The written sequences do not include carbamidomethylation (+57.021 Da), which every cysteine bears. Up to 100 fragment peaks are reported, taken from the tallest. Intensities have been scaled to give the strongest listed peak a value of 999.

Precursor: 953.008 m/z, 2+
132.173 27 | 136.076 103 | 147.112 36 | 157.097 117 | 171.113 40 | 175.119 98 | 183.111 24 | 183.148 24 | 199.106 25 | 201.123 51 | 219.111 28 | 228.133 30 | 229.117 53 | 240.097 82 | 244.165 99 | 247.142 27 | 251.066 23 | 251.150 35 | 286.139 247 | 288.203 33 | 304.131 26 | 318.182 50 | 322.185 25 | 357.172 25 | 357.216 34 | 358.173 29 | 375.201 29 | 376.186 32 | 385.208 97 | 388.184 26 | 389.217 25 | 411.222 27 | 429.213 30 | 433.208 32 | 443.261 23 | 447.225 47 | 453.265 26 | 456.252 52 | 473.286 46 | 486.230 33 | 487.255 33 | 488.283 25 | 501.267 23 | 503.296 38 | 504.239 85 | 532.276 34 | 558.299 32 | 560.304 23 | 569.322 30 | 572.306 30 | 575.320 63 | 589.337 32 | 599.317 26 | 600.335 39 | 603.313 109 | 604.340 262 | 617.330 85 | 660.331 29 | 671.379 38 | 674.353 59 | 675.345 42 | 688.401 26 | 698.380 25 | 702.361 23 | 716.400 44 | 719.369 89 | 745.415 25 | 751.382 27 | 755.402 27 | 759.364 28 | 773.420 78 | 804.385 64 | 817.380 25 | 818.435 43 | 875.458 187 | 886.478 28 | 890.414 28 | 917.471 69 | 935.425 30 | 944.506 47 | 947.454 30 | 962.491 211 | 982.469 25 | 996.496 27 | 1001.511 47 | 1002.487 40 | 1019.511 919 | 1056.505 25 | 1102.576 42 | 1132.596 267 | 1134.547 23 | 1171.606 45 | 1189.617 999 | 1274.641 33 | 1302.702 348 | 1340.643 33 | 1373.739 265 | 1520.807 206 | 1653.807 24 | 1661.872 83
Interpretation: GVEVFALGIGSGVDTSQLR (very high)
Modified residues: none; Formula: C83H137N23O28; Theoretical neutral mass: 1904.0003 Da; Cleavages seen: 16 of 18; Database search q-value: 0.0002
Ions assigned: {"b_2": 157.097, "internal LG": 171.113, "y_1": 175.119, "internal VE-CO": 201.123, "internal FA": 219.111, "internal GIG": 228.133, "internal VE": 229.117, "b_3": 286.139, "y_2": 288.203, "internal VFA": 318.182, "a_4": 357.216, "internal EVF-H2O": 358.173, "internal EVF": 376.186, "b_4": 385.208, "internal FALG": 389.217, "internal EVFA": 447.225, "y_4": 503.296, "b_5": 532.276, "a_6": 575.320, "b_6": 603.313, "y_5": 604.340, "a_7": 688.401, "b_7": 716.400, "y_6": 719.369, "b_8-H2O": 755.402, "b_8": 773.420, "y_7": 818.435, "y_8": 875.458, "y_9": 962.491, "y_10-NH3": 1002.487, "y_10": 1019.511, "y_11": 1132.596, "y_12-H2O": 1171.606, "y_12": 1189.617, "y_13": 1302.702, "y_14": 1373.739, "y_15": 1520.807}

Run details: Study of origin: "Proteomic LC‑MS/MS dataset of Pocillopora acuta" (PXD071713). Origin (species): Pocillopora acuta. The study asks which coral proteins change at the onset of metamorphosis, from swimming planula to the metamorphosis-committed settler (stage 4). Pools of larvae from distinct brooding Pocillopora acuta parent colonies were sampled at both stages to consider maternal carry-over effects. Sample details: material: whole larvae (pool of 10); time: planula larva. Protease for the digest: trypsin. Fragment spectra were generated by HCD and measured on Q Exactive HF.